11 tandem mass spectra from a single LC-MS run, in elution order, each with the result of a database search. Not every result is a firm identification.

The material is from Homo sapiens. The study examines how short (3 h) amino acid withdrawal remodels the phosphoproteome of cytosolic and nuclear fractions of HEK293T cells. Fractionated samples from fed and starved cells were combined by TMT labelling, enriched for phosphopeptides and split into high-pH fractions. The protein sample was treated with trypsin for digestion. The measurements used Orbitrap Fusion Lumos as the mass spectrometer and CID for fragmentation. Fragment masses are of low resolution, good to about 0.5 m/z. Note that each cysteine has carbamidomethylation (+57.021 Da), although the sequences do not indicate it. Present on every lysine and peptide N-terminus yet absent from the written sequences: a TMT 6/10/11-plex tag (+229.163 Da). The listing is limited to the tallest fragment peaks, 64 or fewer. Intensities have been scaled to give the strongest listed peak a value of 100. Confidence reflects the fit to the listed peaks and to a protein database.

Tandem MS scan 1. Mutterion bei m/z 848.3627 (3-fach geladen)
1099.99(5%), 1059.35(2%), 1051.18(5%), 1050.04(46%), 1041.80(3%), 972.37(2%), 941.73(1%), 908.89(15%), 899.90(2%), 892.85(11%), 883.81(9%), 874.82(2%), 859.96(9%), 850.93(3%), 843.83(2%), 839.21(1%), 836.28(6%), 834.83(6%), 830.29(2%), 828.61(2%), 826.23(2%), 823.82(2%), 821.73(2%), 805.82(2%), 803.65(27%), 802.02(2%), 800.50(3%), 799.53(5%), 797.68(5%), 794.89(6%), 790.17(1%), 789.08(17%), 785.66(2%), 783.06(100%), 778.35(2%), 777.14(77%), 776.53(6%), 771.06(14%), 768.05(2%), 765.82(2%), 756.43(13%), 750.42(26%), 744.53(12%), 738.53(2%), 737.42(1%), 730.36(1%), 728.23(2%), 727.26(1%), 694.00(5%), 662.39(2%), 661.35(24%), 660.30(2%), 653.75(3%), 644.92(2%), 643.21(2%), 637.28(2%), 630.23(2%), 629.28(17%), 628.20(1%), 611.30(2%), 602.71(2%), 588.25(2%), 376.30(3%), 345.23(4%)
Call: DGSGT(+79.97)PSRHS(+79.97)LSGSS(+79.97)PGMK
Conf.: toss-up, 55%
Other contenders: DGS(+79.97)GTPSRHS(+79.97)LSGSS(+79.97)PGMK, long shot, 15%; DGSGT(+79.97)PS(+79.97)RHSLSGSS(+79.97)PGMK, long shot, 10%
Too few site-determining ions to place the modification firmly.
Peak labels (first sequence): b1 (345.23), y1 (376.30), b9 2+ (602.71), b5-H3PO4 (629.28), b5-H3PO4 13C (630.23), b10-H3PO4 2+ (637.28), y4 (661.35), y4 13C (662.39), b11-H3PO4 2+ (694.00), b13-H3PO4 2+ (765.82), y12-H3PO4 2+ (768.05), b12-H2O 2+ (777.14), y14-H3PO4 2+ (859.96), b15-H3PO4 2+ (892.85), y14 2+ (908.89), y7 (972.37), y8 (1059.35), y18 2+ (1099.99)

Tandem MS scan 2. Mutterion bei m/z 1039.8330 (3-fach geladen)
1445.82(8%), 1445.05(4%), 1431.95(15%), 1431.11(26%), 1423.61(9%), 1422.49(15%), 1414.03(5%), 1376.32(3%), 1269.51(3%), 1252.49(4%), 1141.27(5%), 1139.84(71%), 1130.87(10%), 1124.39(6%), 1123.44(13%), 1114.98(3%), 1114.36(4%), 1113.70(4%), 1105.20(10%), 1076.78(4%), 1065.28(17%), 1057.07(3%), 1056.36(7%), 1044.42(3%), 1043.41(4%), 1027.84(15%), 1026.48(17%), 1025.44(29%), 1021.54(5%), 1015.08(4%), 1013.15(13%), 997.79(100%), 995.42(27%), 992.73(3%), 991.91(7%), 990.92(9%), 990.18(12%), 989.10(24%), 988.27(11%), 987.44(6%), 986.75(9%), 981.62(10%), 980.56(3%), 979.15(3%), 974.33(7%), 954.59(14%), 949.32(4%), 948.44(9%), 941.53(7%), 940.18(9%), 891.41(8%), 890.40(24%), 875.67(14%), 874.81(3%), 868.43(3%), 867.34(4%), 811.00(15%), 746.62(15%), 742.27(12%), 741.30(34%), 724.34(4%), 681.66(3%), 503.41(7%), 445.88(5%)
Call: GMKDDKEEEEDGTGS(+79.97)PQLNNR at M+1
Conf.: very likely, 95%
Peak labels: b5 2+ (503.41), y6-NH3 (724.34), y6 (741.30), y6 13C (742.27), b7 2+ (746.62), b8 2+ (811.00), y8-H3PO4 (867.34), b9 2+ (875.67), b4 (890.40), b4 13C (891.41), b10 2+ (940.18), b20 3+ (981.62), b5-H2O (987.44), b11 2+ (997.79), y10-H3PO4 (1025.44), y10-H3PO4 13C (1026.48), y16 2+ (1056.36), y17-H3PO4 2+ (1065.28), b13 2+ (1076.78), b14 2+ or y17-H2O 2+ (1105.20), y10 (1123.44), y10 13C (1124.39), b15-H3PO4 2+ (1139.84), y12-H3PO4 (1269.51), b20-H3PO4 2+ (1422.49)

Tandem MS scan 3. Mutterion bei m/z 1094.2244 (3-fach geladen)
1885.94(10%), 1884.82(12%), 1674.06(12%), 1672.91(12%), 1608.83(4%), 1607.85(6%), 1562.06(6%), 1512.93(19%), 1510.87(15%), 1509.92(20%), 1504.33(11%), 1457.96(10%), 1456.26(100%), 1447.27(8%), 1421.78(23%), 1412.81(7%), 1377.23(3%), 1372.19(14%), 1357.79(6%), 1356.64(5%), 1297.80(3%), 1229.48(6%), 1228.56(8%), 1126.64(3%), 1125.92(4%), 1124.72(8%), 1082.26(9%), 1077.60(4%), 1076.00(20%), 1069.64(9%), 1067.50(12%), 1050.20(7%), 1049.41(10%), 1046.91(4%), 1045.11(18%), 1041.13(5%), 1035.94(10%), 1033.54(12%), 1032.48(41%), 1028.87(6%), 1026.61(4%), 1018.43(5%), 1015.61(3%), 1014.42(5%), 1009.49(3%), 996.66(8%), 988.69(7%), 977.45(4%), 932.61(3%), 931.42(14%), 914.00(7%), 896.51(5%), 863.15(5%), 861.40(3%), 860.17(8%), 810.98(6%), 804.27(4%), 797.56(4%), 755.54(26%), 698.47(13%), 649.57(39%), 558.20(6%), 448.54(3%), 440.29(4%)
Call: EAQSSQATPVQTSQPDSSNIVKVS(+79.97)PR at M+1
Conf.: likely, 80%
Other contenders: EAQSSQATPVQTSQ(+0.98)PDSSNIVKVS(+79.97)PR, long shot, 10%
Deamidation and a 13C precursor both add about 1 Da.
Peak labels (first sequence): y4-H3PO4 (440.29), b3 (558.20), y10-H3PO4 2+ (649.57), y10 2+ (698.47), y12-H3PO4 2+ (755.54), y5-H3PO4 (797.56), y14-H3PO4 2+ (863.15), y6-H3PO4 (896.51), b7 (931.42), b7 13C (932.61), y7-H3PO4 (1009.49), b8-H2O (1014.42), b8-H2O 13C (1015.61), y16 2+ (1026.61), b8 (1032.48), b8 13C (1033.54), y17-H2O 2+ or y17-NH3 2+ (1067.50), y17 2+ or y18-H3PO4 2+ (1076.00), y18 2+ (1124.72), b10 (1228.56), b10 13C (1229.48), y10-H3PO4 (1297.80), b11 (1356.64), b22 2+ (1372.19), b24-H3PO4 2+ (1456.26), b12 (1457.96), b25-H3PO4 2+ (1504.33), y12-H3PO4 (1509.92), y12 (1607.85), y12 13C (1608.83), b14 (1672.91), b14 13C (1674.06), b16 (1884.82), b16 13C (1885.94)

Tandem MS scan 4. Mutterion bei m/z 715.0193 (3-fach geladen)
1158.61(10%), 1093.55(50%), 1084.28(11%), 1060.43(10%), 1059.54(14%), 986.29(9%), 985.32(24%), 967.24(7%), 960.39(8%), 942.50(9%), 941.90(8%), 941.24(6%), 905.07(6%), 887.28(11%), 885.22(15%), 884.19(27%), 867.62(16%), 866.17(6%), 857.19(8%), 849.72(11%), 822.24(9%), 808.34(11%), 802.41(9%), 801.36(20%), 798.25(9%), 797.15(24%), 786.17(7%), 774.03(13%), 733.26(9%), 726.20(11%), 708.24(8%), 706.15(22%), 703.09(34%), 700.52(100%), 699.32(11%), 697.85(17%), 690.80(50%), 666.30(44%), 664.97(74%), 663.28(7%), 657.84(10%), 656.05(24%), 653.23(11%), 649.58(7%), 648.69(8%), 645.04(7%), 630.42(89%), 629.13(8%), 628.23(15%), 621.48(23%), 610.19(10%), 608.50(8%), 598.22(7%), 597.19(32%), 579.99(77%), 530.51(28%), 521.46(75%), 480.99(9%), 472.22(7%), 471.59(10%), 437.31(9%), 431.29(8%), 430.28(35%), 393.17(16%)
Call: STPTSVASVVTSAES(+79.97)PASR
Conf.: near certain, 99%
Peak labels: y4 (430.28), y4 13C (431.29), b9-H2O 2+ (521.46), b9 2+ (530.51), b10 2+ (579.99), y5 (597.19), b11-H2O 2+ (621.48), y6-H3PO4 (628.23), y6-H3PO4 13C (629.13), b11 2+ (630.42), b12-H2O 2+ (664.97), y7-H3PO4 (699.32), b13-H2O 2+ (700.52), b5 (703.09), y6-H2O (708.24), y6 (726.20), b14 2+ (774.03), y8-H3PO4 (786.17), y7 (797.15), y7 13C (798.25), b15-H3PO4 2+ (808.34), y8-H2O (866.17), y8 (884.19), y8 13C (885.22), y9-H3PO4 (887.28), y18-H2O 2+ (905.07), b17 2+ (941.24), b8-H2O (942.50), b8 (960.39), y9-H2O (967.24), y9 (985.32), y9 13C (986.29), b9 (1059.54), b9 13C (1060.43), y10 (1084.28), b10 (1158.61)

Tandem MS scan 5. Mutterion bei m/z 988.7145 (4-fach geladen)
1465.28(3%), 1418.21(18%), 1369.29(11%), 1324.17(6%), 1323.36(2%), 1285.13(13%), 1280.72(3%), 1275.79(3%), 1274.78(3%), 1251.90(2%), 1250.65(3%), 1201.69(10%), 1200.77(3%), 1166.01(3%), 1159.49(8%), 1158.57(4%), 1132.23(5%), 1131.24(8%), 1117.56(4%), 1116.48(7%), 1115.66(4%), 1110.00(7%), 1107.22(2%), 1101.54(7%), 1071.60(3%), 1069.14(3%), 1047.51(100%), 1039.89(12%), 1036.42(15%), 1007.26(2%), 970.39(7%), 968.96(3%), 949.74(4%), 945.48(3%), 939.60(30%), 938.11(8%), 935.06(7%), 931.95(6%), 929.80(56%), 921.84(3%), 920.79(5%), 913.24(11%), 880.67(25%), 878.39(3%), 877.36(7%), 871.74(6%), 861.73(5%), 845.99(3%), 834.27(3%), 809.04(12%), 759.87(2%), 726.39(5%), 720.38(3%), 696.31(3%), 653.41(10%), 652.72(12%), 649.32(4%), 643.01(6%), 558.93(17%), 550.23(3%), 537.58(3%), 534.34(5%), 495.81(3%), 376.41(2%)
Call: M(+15.99)GGTDAVITNVSGSVSSAGRPAS(+79.97)AS(+79.97)PAPNANADGTK at M+2
Conf.: toss-up, 45%
Other contenders: M(+15.99)GGTDAVITN(+0.98)VSGSVSSAGRPAS(+79.97)AS(+79.97)PAPNANADGTK at M+1, long shot, 25%; M(+15.99)GGTDAVITNVSGSVSSAGRPAS(+79.97)AS(+79.97)PAPN(+0.98)ANADGTK at M+1, long shot, 10%
Deamidation and a 13C precursor both add about 1 Da.
Peak labels (first sequence): y1 (376.41), y3 (534.34), y9 2+ (558.93), y4 (649.32), b11 2+ (652.72), y5 (720.38), y6 (834.27), b7 (877.36), b7 13C (878.39), y16-H3PO4 2+ or y15 2+ (880.67), y16 2+ (929.80), b19 2+ (968.96), y18 2+ (1036.42), b20 2+ (1047.51), y19 2+ (1071.60), y9 (1116.48), y9 13C (1117.56), b22 2+ (1131.24), y21 2+ (1158.57), y22-H3PO4 2+ or y35-H3PO4 3+ (1159.49), y25-H3PO4 2+ (1274.78)

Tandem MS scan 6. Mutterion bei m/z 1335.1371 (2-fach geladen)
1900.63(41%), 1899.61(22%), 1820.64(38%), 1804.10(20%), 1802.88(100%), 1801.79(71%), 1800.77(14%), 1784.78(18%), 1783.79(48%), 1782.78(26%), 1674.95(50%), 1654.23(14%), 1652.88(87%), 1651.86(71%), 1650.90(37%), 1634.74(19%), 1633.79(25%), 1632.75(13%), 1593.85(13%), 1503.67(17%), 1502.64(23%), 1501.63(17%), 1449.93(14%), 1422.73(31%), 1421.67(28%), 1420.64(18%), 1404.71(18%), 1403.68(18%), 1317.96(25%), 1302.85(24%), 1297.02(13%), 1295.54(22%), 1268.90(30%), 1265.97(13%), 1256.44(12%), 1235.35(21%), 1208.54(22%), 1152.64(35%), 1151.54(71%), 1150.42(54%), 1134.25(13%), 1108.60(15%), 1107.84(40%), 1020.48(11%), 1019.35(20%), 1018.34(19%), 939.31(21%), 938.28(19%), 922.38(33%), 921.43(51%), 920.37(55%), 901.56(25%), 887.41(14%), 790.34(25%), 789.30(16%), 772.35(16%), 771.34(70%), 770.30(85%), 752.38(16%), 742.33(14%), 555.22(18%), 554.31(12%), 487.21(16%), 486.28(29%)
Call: QPVSEPPADQVASDMPHS(+79.97)PTLR at M+1
Conf.: likely, 75%
Other contenders: QPVSEPPADQ(+0.98)VASDMPHS(+79.97)PTLR, long shot, 20%
Deamidation and a 13C precursor both add about 1 Da.
Peak labels (first sequence): y4 (486.28), b3 (554.31), y5-H3PO4 (555.22), a5 (742.33), b5-H2O (752.38), b5 (770.30), y7-H3PO4 (789.30), y6 (790.34), y7 (887.41), y16 2+ (901.56), y8-H3PO4 (920.37), y8 (1018.34), y20 2+ (1107.84), b9 (1150.42), y13-H3PO4 (1420.64), y13-NH3 (1501.63), b14-H2O (1632.75), y14 or b14-NH3 (1633.79), b14 (1650.90), y17-H3PO4 (1800.77), y16 (1801.79)

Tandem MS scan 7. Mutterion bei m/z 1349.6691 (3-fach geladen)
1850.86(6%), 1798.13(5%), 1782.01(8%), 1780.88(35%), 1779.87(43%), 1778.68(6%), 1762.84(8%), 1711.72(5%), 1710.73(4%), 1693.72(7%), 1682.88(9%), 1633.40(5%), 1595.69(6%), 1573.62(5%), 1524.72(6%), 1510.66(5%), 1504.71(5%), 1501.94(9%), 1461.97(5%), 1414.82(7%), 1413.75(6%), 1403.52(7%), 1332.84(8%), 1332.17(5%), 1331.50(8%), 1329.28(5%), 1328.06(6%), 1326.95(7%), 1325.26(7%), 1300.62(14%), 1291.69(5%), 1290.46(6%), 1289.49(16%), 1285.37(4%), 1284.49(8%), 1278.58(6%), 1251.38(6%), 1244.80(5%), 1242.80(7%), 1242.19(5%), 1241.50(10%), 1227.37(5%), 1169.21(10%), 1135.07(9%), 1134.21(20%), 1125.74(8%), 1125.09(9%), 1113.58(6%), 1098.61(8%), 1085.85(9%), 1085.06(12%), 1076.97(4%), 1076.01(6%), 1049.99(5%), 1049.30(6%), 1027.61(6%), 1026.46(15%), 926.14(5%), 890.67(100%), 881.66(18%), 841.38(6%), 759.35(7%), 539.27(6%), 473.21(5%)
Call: TSSVVEEHFQASVS(+79.97)PTEAAPPATGDQSPGLGTQPK at M+1
Conf.: toss-up, 40%
Other contenders: TSSVVEEHFQAS(+79.97)VSPTEAAPPATGDQSPGLGTQPK at M+1, long shot, 15%; TSS(+79.97)VVEEHFQASVSPTEAAPPATGDQSPGLGTQPK at M+1, long shot, 10%; TS(+79.97)SVVEEHFQASVSPTEAAPPATGDQSPGLGTQPK at M+1, long shot, 10%
Too few site-determining ions to place the modification firmly.
Peak labels (first sequence): y2 (473.21), y5 (759.35), y16 2+ (890.67), y17 2+ (926.14), y8 (1026.46), y8 13C (1027.61), b18-H3PO4 2+ (1049.99), b19-H3PO4 2+ (1085.06), b18 2+ or b8 (1098.61), y9 (1113.58), y21 2+ or b19-H2O 2+ (1125.09), b19 2+ (1134.21), y10 (1241.50), y12 (1413.75), b27-H3PO4 2+ (1461.97), b30-H3PO4 2+ (1595.69), y15 (1682.88), y16 (1779.87), y16 13C (1780.88), y17 (1850.86)

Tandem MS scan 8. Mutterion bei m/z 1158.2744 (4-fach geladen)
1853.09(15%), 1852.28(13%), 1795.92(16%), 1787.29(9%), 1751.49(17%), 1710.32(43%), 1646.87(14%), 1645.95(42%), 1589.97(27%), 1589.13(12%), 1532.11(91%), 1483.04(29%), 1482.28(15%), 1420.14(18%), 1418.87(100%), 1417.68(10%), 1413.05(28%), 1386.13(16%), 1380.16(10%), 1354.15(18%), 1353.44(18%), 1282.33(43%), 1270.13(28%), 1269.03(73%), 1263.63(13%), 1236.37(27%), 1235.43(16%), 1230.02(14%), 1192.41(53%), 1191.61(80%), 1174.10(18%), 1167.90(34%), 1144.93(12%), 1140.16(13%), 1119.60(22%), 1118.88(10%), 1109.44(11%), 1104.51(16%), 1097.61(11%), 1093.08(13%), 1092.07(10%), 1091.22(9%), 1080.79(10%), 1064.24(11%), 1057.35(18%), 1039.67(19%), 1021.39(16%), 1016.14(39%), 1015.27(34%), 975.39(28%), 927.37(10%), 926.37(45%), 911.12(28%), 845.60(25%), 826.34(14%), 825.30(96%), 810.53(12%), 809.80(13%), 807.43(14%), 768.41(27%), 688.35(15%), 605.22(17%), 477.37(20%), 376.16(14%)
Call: KGELMENDQDAMEYS(+79.97)S(+79.97)EEEEVDLQTALTGYQTK at M+1
Conf.: likely, 75%
Other contenders: KGELMENDQDAMEY(+79.97)SS(+79.97)EEEEVDLQTALTGYQTK at M+1, long shot, 10%; KGELMENDQDAMEY(+79.97)S(+79.97)SEEEEVDLQTALTGYQTK at M+1, long shot, 5%
Too few site-determining ions to place the modification firmly.
Peak labels (first sequence): y1 (376.16), y2 (477.37), y3 (605.22), b8 2+ (688.35), y4 (768.41), y5-H2O (807.43), b10 2+ (809.80), y5 (825.30), y5 13C (826.34), b11 2+ (845.60), b12 2+ (911.12), y6 (926.37), y6 13C (927.37), b13 2+ (975.39), y7 (1039.67), b14 2+ (1057.35), y17 2+ (1092.07), b18 2+ (1353.44), b19 2+ (1417.68), b20 2+ (1482.28), b21-H3PO4 2+ (1483.04), b21 2+ (1532.11), b22 2+ (1589.13), b23 2+ (1645.95), y14 or b26 2+ (1795.92), b27 2+ (1852.28)

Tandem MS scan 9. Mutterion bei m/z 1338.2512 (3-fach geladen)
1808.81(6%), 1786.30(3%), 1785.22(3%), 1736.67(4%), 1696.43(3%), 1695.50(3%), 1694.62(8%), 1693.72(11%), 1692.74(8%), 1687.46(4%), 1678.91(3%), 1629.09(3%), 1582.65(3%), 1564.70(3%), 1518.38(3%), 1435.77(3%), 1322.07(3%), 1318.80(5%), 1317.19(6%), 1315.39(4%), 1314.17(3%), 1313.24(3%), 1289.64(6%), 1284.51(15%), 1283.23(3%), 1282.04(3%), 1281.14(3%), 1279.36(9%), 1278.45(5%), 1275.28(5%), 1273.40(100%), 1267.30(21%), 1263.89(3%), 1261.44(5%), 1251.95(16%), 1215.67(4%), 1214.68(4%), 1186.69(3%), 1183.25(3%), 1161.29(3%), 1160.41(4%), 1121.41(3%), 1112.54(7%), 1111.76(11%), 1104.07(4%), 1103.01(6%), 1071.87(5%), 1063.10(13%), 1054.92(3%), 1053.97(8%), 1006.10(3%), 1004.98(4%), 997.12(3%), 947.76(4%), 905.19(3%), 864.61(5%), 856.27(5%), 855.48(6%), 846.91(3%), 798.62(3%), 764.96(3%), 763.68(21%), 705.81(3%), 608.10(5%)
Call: QQFHSKPVDS(+79.97)DS(+79.97)DDDPLEAFM(+15.99)AEVEDQAAR at M+1
Conf.: toss-up, 50%
Other contenders: QQFHS(+79.97)KPVDS(+79.97)DSDDDPLEAFM(+15.99)AEVEDQAAR at M+1, long shot, 25%
Too few site-determining ions to place the modification firmly.
Peak labels (first sequence): b9 2+ (763.68), b11-H3PO4 2+ (855.48), b15-H3PO4 2+ or y20-H3PO4 2+ (1111.76), b6 (1214.68), b6 13C (1215.67), b18-H3PO4 2+ (1281.14), y15 or b10 (1692.74)

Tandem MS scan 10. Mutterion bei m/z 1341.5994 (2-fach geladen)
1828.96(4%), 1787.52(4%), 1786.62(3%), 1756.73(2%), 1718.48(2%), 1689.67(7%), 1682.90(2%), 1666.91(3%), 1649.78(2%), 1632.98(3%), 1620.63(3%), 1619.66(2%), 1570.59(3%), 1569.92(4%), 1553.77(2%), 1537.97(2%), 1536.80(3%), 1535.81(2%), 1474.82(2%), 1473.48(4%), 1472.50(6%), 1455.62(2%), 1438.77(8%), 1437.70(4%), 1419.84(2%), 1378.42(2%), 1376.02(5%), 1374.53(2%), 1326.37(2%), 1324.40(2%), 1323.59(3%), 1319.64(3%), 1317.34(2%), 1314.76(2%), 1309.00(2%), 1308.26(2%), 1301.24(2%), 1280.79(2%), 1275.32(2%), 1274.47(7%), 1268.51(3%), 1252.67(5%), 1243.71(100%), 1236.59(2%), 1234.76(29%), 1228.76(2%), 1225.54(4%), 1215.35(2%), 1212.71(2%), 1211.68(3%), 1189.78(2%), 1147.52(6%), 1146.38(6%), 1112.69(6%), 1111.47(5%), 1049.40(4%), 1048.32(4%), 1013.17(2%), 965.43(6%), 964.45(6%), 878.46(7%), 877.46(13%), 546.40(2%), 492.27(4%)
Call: FDS(+79.97)NEEDS(+79.97)ASVFSPSFGLK at M+1
Conf.: toss-up, 55%
Other contenders: FDS(+79.97)NEEDSAS(+79.97)VFSPSFGLK at M+1, long shot, 30%
Too few site-determining ions to place the modification firmly.
Peak labels (first sequence): b2 (492.27), y3 (546.40), y6 (877.46), y6 13C (878.46), y7 (964.45), b6-H2O (1013.17), b7-H3PO4 (1048.32), y8 (1111.47), b7 (1146.38), b7 13C (1147.52), b8-H3PO4 (1215.35), y10-NH3 (1280.79), y12-H3PO4 (1437.70), b11-H3PO4 (1472.50), b11-H3PO4 13C (1473.48), y12 (1535.81), b11 (1570.59), b12-H3PO4 (1619.66), b12-H3PO4 13C (1620.63), b13-H2O (1786.62), b13-NH3 (1787.52)

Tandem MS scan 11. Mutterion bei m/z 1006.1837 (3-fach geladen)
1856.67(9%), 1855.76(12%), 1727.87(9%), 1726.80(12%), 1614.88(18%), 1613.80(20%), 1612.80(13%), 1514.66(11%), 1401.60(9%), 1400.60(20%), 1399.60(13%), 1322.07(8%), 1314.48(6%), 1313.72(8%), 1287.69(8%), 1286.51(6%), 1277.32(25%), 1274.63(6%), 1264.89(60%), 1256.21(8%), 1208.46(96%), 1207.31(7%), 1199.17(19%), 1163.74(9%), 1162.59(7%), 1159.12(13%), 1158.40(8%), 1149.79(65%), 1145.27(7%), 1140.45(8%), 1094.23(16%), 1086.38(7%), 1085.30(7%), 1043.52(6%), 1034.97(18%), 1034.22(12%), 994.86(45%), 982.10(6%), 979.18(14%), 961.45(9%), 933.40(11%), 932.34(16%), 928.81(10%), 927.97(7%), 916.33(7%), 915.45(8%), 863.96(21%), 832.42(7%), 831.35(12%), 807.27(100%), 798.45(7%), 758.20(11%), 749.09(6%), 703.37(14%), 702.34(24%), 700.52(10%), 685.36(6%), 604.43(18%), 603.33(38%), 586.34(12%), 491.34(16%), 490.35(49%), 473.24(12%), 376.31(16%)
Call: LTQTSST(+79.97)EQ(+0.98)LNVLETETEVLNK
Conf.: toss-up, 45%
Other contenders: LTQ(+0.98)TSST(+79.97)EQLNVLETETEVLNK, toss-up, 40%
Peak labels (first sequence): y1 (376.31), y2-NH3 (473.24), y2 (490.35), y2 13C (491.34), y3-NH3 (586.34), y3 (603.33), y3 13C (604.43), y4-NH3 (685.36), b10 2+ (700.52), y4 (702.34), y4 13C (703.37), b12-H3PO4 2+ (758.20), b12 2+ (807.27), y5 (831.35), y5 13C (832.42), y6-NH3 (915.45), b14 2+ (927.97), y6 (932.34), y6 13C (933.40), y15 2+ (994.86), b16-H2O 2+ (1034.22), b8-NH3 (1140.45), b18 2+ or b19-H3PO4 2+ (1158.40), y8 (1162.59), y18-H2O 2+ (1163.74), y9-NH3 (1274.63), b9 (1286.51), b10 (1399.60), b12-H3PO4 (1514.66), b12 (1612.80)